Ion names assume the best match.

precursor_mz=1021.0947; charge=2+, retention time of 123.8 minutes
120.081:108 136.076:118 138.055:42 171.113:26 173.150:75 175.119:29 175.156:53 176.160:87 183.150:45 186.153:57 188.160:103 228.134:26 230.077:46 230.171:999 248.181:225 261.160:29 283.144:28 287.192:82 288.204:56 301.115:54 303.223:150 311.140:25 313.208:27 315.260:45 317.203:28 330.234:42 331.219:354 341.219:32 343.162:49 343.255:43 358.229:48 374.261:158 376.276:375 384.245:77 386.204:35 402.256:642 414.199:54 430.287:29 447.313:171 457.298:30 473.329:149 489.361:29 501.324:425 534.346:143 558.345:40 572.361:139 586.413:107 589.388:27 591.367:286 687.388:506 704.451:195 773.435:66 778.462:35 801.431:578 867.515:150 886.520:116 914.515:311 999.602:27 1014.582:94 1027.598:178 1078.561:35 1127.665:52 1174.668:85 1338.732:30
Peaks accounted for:
120.081,imm F
136.076,imm Y
171.113,internal AV
228.134,internal NL
230.077,internal DN
230.171,cleaved tag
261.160,internal LF
283.144,internal FY-28
301.115,internal ADN
303.223,a1
311.140,internal FY
331.219,b1
341.219,internal NLL
343.162,internal DNL
374.261,a2
376.276,y1
384.245,b2-18
402.256,b2
414.199,internal ADNL
430.287,y2-17
447.313,y2
473.329,a3
501.324,b3
534.346,y3
572.361,b4
591.367,y4
687.388,b5
704.451,y5
773.435,a6
801.431,b6
867.515,y6
886.520,a7
914.515,b7
999.602,a8
1014.582,y7
1027.598,b8
1127.665,y8
1174.668,b9
Putative IDs:
1) (tmt)-TAVADNLLFYLGSAK(tmt), 0.99
Chemical formula: C89[13C]8H155N19[15N]2O26
Monoisotopic mass: 2040.1661 Da
Precursor error: +4.3 ppm
Matched intensity: 83%
Bond coverage: 14 of 14
Stretches of unproven order: none

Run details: Sample from Mus musculus. Recorded for this sample: material: spinal cord, Triton X-100 insoluble fraction; extract: 0.5% Triton X-100 insoluble fraction. Digestion protease: trypsin. The mass spectrometer was Orbitrap Fusion Lumos.